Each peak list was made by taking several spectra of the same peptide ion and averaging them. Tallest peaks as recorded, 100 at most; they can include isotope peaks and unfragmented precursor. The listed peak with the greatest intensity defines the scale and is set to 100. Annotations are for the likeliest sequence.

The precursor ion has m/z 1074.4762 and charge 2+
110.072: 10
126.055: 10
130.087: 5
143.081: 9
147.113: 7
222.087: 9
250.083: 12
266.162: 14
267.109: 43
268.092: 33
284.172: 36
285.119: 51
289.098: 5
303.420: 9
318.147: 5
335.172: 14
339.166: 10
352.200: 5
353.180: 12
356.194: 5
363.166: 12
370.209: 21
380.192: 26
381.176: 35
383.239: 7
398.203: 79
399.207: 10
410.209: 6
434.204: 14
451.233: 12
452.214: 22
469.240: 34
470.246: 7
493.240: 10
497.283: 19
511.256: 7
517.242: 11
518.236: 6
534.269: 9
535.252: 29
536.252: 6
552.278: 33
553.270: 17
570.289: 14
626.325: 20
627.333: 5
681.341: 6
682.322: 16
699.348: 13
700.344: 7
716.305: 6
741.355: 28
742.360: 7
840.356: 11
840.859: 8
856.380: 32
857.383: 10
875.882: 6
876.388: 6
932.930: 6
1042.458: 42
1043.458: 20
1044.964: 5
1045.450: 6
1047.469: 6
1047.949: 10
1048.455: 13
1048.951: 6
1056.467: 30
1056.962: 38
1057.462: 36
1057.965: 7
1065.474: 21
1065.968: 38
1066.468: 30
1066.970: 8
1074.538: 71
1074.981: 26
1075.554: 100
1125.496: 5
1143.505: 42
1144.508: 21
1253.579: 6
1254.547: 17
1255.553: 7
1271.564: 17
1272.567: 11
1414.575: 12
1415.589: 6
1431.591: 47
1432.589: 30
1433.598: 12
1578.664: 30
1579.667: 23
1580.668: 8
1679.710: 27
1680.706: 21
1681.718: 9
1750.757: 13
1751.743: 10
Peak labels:
147.113  y1 +K
284.172  y2 +H
383.239  y3 +V
497.283  y4 +N
626.325  y5 +E
741.355  y6 +D
856.380  y7 +D
1042.458  y8 +W
1143.505  y9 +T
1271.564  y10 +Q
1431.591  y11 +C[Carbamidomethyl]
716.305  y11^2+
1578.664  y12 +F
1679.710  y13 +T
840.356  y13^2+
1750.757  y14 +A
875.882  y14^2+
285.119  b2 +[Acetyl]-QN
398.203  b3 +L
469.240  b4 +A
570.289  b5 +T
130.087  y1-17
266.162  y2-18
1125.496  y9-18
1254.547  y10-17
1414.575  y11-17
267.109  b2-18
268.092  b2-17
380.192  b3-18
381.176  b3-17
451.233  b4-18
452.214  b4-17
552.278  b5-18
699.348  b6-18
143.081  a1
370.209  a3
1065.474  precursor-18^2+
1065.968  precursor-17^2+
289.098  int(C[Carbamidomethyl]Q)
110.072  immonium H
399.207  b3 iso1
470.246  b4 iso1
627.333  y5 iso1
700.344  b6-18 iso1
742.360  y6 iso1
840.859  y13^2+ iso1
857.383  y7 iso1
876.388  y14^2+ iso1
1043.458  y8 iso1
1066.468  precursor-17^2+ iso1
1066.970  precursor-17^2+ iso2
1144.508  y9 iso1
1255.553  y10-17 iso1
1272.567  y10 iso1
1415.589  y11-17 iso1
1432.589  y11 iso1
1433.598  y11 iso2
1579.667  y12 iso1
1580.668  y12 iso2
1680.706  y13 iso1
1681.718  y13 iso2
1751.743  y14 iso1
Call: [Acetyl]-QNLATFC[Carbamidomethyl]QTWDDENVHK (0.99)
Formula: C92H134N26O32S
Calculated monoisotopic mass: 2146.9378 Da
Matched intensity: 67%
Backbone bonds with an ion: 15 of 16
Order not shown by the fragments: Q1-N2

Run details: The sample is from Escherichia coli. Frag. method: HCD.